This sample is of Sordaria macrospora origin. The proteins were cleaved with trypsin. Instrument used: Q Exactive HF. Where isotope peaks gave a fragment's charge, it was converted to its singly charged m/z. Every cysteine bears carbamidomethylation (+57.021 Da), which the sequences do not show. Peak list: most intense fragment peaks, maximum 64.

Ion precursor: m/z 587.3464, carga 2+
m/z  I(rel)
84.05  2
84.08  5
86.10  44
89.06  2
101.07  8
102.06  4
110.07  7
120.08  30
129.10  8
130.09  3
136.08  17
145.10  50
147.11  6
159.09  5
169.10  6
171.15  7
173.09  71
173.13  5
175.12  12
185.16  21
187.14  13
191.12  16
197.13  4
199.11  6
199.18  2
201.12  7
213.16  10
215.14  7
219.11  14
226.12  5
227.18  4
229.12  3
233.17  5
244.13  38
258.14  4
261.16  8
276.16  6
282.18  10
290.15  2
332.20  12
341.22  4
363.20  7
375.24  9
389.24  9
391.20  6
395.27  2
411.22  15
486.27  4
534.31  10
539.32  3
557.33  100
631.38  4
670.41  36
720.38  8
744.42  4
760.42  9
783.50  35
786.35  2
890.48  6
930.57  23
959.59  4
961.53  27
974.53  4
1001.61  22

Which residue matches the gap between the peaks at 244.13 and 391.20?
Observed difference: 147.07. Matching residue: phenylalanine (F). Residue mass: 147.07.

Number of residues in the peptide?
A total of 11 residues.

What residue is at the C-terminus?
K (lysine).

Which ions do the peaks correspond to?
y1 +K at 147.11, y2 +E at 276.16, y3 +L at 389.24, y5 +PA at 557.33, y6 +I at 670.41, y7 +L at 783.50, y8 +F at 930.57, y9 +A at 1001.61, b2 +TA at 173.09, b3 +A at 244.13, b4 +F at 391.20, y1-H2O at 129.10, y1-NH3 at 130.09, y2-H2O at 258.14, y5-H2O at 539.32, b3-H2O at 226.12, b5-H2O at 486.27, a2 at 145.10, a4 at 363.20, int PA at 169.10, int AF-CO at 191.12, int LI-CO at 199.18, int AF at 219.11, int LI at 227.18, int FL-CO at 233.17, int FL at 261.16, int IPA at 282.18, int AAF at 290.15, int AFL at 332.20, int LIPA at 395.27, int PALE at 411.22, Imm-E-H2O at 84.05, Imm-K-NH3 at 84.08, Imm-L/I at 86.10, Imm-E at 102.06, Imm-F at 120.08

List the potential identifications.
TAAFLIPALEK
Est. probability: 0.99

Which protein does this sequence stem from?
ATP-dependent RNA helicase DHH1 (SMACR_06365, A0A8S8ZH69), residues 96 to 106.